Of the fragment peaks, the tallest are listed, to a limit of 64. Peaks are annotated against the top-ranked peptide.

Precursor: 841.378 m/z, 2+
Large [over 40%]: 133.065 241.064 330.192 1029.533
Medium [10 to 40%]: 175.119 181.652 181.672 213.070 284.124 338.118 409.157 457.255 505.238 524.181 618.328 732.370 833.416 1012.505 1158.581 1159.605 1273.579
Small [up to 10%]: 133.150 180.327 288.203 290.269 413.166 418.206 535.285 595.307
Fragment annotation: 175.119 y1 +R, 418.206 y4 +GGE, 505.238 y5 +S, 618.328 y6 +L, 732.370 y7 +N, 833.416 y8 +T, 1029.533 y10 +PV, 1158.581 y11 +E, 241.064 b2 +C[+39.9949]P, 338.118 b3 +P, 409.157 b4 +A, 524.181 b5 +D, 1012.505 y10-17, 213.070 a2, 284.124 int PAD, 413.166 int PADE
Top candidate: C[+39.9949]PPADEPVTNLSGGER
Est. probability: 75%
Neutral mass: 1680.741 Da

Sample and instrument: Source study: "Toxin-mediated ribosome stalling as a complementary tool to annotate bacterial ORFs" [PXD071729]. Sample origin: Mycobacterium tuberculosis H37Rv. For digestion, trypsin was used. For these measurements the instrument was Orbitrap Eclipse.